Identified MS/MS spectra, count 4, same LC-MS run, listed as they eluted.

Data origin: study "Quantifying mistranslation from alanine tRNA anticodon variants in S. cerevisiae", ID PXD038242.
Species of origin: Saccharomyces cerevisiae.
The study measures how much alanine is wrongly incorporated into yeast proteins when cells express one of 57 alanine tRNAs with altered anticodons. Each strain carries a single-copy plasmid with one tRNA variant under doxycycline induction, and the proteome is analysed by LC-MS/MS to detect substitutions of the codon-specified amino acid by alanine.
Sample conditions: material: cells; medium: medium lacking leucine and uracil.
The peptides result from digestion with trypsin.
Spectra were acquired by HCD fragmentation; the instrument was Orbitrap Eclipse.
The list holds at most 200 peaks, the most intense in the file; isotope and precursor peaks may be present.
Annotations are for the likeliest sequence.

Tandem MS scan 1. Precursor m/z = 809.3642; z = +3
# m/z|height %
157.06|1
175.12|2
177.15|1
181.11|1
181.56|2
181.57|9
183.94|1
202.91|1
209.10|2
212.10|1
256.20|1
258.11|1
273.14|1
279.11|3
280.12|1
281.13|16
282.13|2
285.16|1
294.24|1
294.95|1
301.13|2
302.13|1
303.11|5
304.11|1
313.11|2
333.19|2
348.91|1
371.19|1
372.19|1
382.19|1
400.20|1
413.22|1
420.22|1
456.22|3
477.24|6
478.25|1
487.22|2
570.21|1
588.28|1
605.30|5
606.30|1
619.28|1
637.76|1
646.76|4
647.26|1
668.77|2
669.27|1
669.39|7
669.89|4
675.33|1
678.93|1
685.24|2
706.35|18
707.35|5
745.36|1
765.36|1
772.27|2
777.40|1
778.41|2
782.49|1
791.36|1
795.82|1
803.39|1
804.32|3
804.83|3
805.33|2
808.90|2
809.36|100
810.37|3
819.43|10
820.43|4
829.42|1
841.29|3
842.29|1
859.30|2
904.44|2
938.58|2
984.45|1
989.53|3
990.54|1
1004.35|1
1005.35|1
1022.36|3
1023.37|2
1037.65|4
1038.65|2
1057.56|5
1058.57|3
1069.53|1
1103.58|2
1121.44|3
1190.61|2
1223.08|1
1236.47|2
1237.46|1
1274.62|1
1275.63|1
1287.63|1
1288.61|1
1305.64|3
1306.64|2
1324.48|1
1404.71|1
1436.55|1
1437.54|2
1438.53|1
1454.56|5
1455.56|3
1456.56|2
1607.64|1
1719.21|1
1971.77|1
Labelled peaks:
- y1 +R, 175.12
- y3 +GT, 333.19
- y4 +S, 420.22
- y5 +G, 477.24
- y6 +Q, 605.30
- y7 +T, 706.35
- y8 +I, 819.43
- y9 +K(+42.01), 989.53
- y10 +N, 1103.58
- y11 +S, 1190.61
- y12 +D, 1305.64
- y13 +V, 1404.71
- b2 +AH, 209.10
- b5 +SC(+57.02)N, 570.21
- b6 +N(+0.98), 685.24
- b7 +S, 772.27
- b8 +S, 859.30
- b9 +Y, 1022.36
- b10 +V, 1121.44
- b11 +D, 1236.47
- b13 +SN, 1437.54
- b14 +K(+42.01), 1607.64
- b14++, 804.32
- y6-NH3, 588.28
- y12-H2O, 1287.63
- y12-NH3, 1288.61
- b8-H2O, 841.29
- b9-H2O, 1004.35
- b14-NH3++, 795.82
- a2, 181.11
- parent+++, 809.36
- int(NK(+42.01)), 285.16
- int(VDS), 302.13
- int(SNK(+42.01)), 372.19
- int(DSNK(+42.01)), 487.22
- y5 isotope, 478.25
- y6 isotope, 606.30
- y7 isotope, 707.35
- b14++ isotope, 804.83
- b14++ 2nd isotope, 805.33
- y8 isotope, 820.43
- b8-H2O isotope, 842.29
- y9 isotope, 990.54
- b9-H2O isotope, 1005.35
- b9 isotope, 1023.37
- b11 isotope, 1237.46
- y12 isotope, 1306.64
- b13 isotope, 1438.53
Best hit: AHSC(+57.02)NN(+0.98)SSYVDSNK(+42.01)ITQGSGTR
Certainty: highly likely
Other possibilities: AHSC(+57.02)N(+0.98)NSSYVDSNK(+42.01)ITQGSGTR (less likely)
Protein: Non-classical export protein 2 (NCE102, Q12207)
Species: Saccharomyces cerevisiae
Observed mass: 2425.071 Da

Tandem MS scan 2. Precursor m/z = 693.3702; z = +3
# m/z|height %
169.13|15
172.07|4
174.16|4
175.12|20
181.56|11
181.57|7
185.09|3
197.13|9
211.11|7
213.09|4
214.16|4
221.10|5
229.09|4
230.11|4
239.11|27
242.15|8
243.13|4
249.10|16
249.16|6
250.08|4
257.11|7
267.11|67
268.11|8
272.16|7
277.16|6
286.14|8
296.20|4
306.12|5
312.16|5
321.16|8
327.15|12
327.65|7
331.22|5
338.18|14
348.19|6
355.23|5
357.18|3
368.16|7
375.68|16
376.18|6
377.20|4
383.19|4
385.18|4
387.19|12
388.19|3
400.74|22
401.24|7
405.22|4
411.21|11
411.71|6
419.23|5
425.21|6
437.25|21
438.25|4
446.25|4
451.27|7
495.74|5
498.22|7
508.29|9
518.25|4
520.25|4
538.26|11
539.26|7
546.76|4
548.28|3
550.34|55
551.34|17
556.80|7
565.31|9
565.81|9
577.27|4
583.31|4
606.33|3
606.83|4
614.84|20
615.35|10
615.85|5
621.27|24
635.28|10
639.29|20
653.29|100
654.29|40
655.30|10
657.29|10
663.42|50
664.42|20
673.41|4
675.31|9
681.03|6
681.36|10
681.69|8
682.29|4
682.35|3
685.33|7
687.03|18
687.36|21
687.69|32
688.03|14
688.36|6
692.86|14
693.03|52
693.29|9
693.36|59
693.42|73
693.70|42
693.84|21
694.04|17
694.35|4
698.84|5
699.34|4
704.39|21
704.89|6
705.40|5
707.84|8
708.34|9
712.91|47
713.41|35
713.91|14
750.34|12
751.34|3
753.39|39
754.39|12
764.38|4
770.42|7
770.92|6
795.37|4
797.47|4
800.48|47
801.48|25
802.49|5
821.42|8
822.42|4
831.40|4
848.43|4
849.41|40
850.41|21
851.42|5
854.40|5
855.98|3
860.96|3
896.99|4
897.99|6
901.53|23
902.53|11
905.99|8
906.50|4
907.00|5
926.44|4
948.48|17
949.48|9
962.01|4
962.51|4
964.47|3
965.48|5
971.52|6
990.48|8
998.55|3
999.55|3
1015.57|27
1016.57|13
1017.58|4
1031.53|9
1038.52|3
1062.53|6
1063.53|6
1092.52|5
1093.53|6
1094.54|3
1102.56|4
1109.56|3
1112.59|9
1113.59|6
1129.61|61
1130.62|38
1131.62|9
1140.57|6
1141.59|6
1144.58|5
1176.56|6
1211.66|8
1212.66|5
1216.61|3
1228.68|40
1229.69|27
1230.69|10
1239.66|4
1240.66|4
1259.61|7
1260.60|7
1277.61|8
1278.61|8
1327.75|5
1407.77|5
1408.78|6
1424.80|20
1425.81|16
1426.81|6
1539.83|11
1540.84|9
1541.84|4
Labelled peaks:
- y1 +R, 175.12
- y2 +Y, 338.18
- y3 +V, 437.25
- y4 +I, 550.34
- y5 +I, 663.42
- y6 +H, 800.48
- y6++, 400.74
- y7 +T, 901.53
- y7++, 451.27
- y8 +N, 1015.57
- y8++, 508.29
- y9 +N, 1129.61
- y9++, 565.31
- y10 +V, 1228.68
- y10++, 614.84
- y11 +V, 1327.75
- y12 +P, 1424.80
- y12++, 712.91
- y13 +D, 1539.83
- y13++, 770.42
- y15++ +TK(+42.01), 905.99
- b2 +HE, 267.11
- b3 +T, 368.16
- b4 +K(+42.01), 538.26
- b5 +D, 653.29
- b5++, 327.15
- b6 +P, 750.34
- b6++, 375.68
- b7 +V, 849.41
- b7++, 425.21
- b8 +V, 948.48
- b9 +N, 1062.53
- b10 +N, 1176.56
- b11 +T, 1277.61
- b12++ +H, 707.84
- b13++ +I, 764.38
- y2-NH3, 321.16
- y8-NH3, 998.55
- y9-NH3, 1112.59
- y9-NH3++, 556.80
- y10-NH3, 1211.66
- y10-NH3++, 606.33
- y12-NH3, 1407.77
- y12-NH3++, 704.39
- y15-H2O++, 896.99
- y16-NH3++, 962.01
- b2-H2O, 249.10
- b4-H2O, 520.25
- b5-H2O, 635.28
- b7-H2O, 831.40
- b11-H2O, 1259.61
- b12-H2O++, 698.84
- a2, 239.11
- a7, 821.42
- parent-H2O+++, 687.03
- parent+++, 693.03
- int(PV-CO), 169.13
- int(DP-CO), 185.09
- int(PV), 197.13
- int(DP), 213.09
- int(NN), 229.09
- int(TK(+42.01)), 272.16
- int(K(+42.01)D), 286.14
- int(PVV), 296.20
- int(DPV), 312.16
- int(K(+42.01)DP), 383.19
- int(TK(+42.01)D), 387.19
- b2 isotope, 268.11
- b5++ isotope, 327.65
- b6++ isotope, 376.18
- int(TK(+42.01)D) isotope, 388.19
- y6++ isotope, 401.24
- y3 isotope, 438.25
- b4 isotope, 539.26
- y4 isotope, 551.34
- y9++ isotope, 565.81
- y10-NH3++ isotope, 606.83
- y10++ isotope, 615.35
- y10++ 2nd isotope, 615.85
- b5 isotope, 654.29
- b5 2nd isotope, 655.30
- y5 isotope, 664.42
- parent-H2O+++ isotope, 687.36
- parent-H2O+++ 2nd isotope, 687.69
- parent-H2O+++ 3rd isotope, 688.03
- parent+++ isotope, 693.36
- parent+++ 2nd isotope, 693.70
- parent+++ 3rd isotope, 694.04
- b12-H2O++ isotope, 699.34
- y12-NH3++ isotope, 704.89
- y12-NH3++ 2nd isotope, 705.40
- b12++ isotope, 708.34
- y12++ isotope, 713.41
- y12++ 2nd isotope, 713.91
- b6 isotope, 751.34
- y13++ isotope, 770.92
- y6 isotope, 801.48
- y6 2nd isotope, 802.49
- a7 isotope, 822.42
- b7 isotope, 850.41
- b7 2nd isotope, 851.42
- y7 isotope, 902.53
- y15++ isotope, 906.50
- y15++ 2nd isotope, 907.00
- b8 isotope, 949.48
- y16-NH3++ isotope, 962.51
- y8-NH3 isotope, 999.55
- y8 isotope, 1016.57
- y8 2nd isotope, 1017.58
- b9 isotope, 1063.53
- y9-NH3 isotope, 1113.59
- y9 isotope, 1130.62
- y9 2nd isotope, 1131.62
- y10-NH3 isotope, 1212.66
- y10 isotope, 1229.69
- y10 2nd isotope, 1230.69
- b11-H2O isotope, 1260.60
- b11 isotope, 1278.61
- y12-NH3 isotope, 1408.78
- y12 isotope, 1425.81
- y12 2nd isotope, 1426.81
- y13 isotope, 1540.84
- y13 2nd isotope, 1541.84
Best hit: HETK(+42.01)DPVVNNTHIIVYR as its M+1 isotope
Certainty: almost certain
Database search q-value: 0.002
Protein: Inorganic phosphate transporter PHO86 (PHO86, P46956)
Species: Saccharomyces cerevisiae
Observed mass: 2077.089 Da (M+1 peak)

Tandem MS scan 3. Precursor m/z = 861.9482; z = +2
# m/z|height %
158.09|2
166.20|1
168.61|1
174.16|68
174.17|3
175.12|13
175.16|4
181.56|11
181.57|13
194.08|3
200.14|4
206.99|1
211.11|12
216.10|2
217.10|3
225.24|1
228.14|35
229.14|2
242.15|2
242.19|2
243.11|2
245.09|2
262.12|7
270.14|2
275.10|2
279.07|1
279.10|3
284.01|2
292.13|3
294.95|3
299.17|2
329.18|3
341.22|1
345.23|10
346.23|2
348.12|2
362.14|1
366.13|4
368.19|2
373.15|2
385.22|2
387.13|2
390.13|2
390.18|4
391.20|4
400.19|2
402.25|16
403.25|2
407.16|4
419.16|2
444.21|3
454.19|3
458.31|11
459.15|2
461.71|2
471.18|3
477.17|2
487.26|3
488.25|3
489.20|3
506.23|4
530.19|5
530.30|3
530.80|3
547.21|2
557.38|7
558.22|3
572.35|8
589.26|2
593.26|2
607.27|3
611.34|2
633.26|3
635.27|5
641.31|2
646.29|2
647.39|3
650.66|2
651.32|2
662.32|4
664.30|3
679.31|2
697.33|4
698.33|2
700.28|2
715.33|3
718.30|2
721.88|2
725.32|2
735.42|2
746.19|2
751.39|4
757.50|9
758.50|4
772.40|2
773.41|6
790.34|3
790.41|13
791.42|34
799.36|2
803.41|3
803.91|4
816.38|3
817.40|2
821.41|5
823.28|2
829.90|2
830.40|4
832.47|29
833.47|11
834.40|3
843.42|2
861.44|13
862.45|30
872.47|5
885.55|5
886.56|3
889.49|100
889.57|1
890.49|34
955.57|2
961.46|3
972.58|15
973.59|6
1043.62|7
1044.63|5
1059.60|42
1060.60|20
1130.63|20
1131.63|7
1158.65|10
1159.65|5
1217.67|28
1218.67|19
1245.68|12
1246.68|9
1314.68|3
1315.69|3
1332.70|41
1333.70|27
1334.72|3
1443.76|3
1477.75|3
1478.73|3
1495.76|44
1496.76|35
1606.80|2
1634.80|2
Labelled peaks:
- y1 +R, 175.12
- y2 +K(+42.01), 345.23
- y3 +I, 458.31
- y4 +V, 557.38
- y6 +SL, 757.50
- y7 +Q, 885.55
- y8 +S, 972.58
- y9 +A, 1043.62
- y10 +D, 1158.65
- y11 +S, 1245.68
- b2 +FN, 262.12
- b3 +Q, 390.18
- y1-NH3, 158.09
- y8-NH3, 955.57
- y13-NH3, 1443.76
- y13-H2O++, 721.88
- b2-NH3, 245.09
- b3-NH3, 373.15
- b5-NH3, 547.21
- parent++, 861.44
- int(QSL), 329.18
- y2 isotope, 346.23
- y6 isotope, 758.50
- y7 isotope, 886.56
- y8 isotope, 973.59
- y9 isotope, 1044.63
- y10 isotope, 1159.65
- y11 isotope, 1246.68
Best hit: FNQSSDASQSLVIK(+42.01)R as its M+1 isotope
Certainty: almost certain
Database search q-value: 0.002
Protein: Exocyst complex component SEC5 (SEC5, P89102)
Species: Saccharomyces cerevisiae
Observed mass: 1721.882 Da (M+1 peak)

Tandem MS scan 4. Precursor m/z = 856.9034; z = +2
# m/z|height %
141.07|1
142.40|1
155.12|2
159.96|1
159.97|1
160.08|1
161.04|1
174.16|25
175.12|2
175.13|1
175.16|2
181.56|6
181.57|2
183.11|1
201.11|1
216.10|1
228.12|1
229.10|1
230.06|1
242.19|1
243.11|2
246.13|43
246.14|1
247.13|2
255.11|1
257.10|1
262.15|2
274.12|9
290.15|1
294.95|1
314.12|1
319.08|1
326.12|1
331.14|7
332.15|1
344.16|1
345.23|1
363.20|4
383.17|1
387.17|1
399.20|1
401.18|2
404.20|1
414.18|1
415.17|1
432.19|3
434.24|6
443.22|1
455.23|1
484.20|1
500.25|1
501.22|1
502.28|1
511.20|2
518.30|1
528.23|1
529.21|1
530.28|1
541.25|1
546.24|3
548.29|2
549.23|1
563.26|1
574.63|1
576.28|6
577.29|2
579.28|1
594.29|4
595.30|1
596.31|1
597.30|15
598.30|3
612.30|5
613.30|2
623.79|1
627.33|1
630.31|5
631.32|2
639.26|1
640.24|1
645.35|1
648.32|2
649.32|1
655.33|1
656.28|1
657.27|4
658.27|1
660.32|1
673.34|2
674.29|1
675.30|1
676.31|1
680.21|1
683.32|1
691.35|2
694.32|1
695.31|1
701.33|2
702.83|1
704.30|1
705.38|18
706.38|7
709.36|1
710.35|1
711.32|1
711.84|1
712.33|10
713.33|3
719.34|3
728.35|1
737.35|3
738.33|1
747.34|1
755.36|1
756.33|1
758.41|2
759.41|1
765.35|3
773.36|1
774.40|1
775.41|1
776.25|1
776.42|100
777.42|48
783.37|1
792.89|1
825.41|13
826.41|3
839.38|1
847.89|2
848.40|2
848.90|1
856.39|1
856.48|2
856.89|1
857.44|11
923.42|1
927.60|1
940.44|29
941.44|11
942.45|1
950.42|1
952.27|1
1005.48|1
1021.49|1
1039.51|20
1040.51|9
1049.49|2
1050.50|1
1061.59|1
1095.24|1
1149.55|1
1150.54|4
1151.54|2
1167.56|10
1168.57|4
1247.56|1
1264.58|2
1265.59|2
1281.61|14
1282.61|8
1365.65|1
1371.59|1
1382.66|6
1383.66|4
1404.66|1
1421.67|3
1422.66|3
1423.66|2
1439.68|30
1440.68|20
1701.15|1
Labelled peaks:
- y1 +R, 175.12
- y2 +S, 262.15
- y3 +T, 363.20
- y4 +A, 434.24
- y5 +Y, 597.30
- y6 +D, 712.33
- y7 +L, 825.41
- y8 +D, 940.44
- y9 +V, 1039.51
- y10 +Q, 1167.56
- y11 +N, 1281.61
- y12 +T, 1382.66
- y13 +G, 1439.68
- b2 +C(+57.02)I, 274.12
- b3 +G, 331.14
- b4 +T, 432.19
- b5 +N, 546.24
- b6 +Q, 674.29
- b7 +V, 773.36
- y6-H2O, 694.32
- y6-NH3, 695.31
- y9-H2O, 1021.49
- y10-H2O, 1149.55
- y10-NH3, 1150.54
- y11-NH3, 1264.58
- y12-NH3++, 683.32
- y13-H2O, 1421.67
- y13-NH3, 1422.66
- b4-H2O, 414.18
- b5-H2O, 528.23
- b5-NH3, 529.21
- b6-H2O, 656.28
- b6-NH3, 657.27
- b7-NH3, 756.33
- a2, 246.13
- a4, 404.20
- parent-H2O++, 847.89
- parent-NH3++, 848.40
- int(TN), 216.10
- int(NQ), 243.11
- int(TNQ), 344.16
- int(GTNQ), 401.18
- int(VDLD), 443.22
- a2 isotope, 247.13
- b3 isotope, 332.15
- y5 isotope, 598.30
- b6-NH3 isotope, 658.27
- b6 isotope, 675.30
- b6 2nd isotope, 676.31
- y6 isotope, 713.33
- y7 isotope, 826.41
- parent-NH3++ isotope, 848.90
- y8 isotope, 941.44
- y8 2nd isotope, 942.45
- y9 isotope, 1040.51
- y10-NH3 isotope, 1151.54
- y10 isotope, 1168.57
- y11-NH3 isotope, 1265.59
- y11 isotope, 1282.61
- y12 isotope, 1383.66
- y13-NH3 isotope, 1423.66
- y13 isotope, 1440.68
Best hit: C(+57.02)IGTNQVDLDYATSR
Certainty: almost certain
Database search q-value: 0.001
Protein: D-3-phosphoglycerate dehydrogenase 1 (SER3, P40054)
Species: Saccharomyces cerevisiae
Observed mass: 1711.792 Da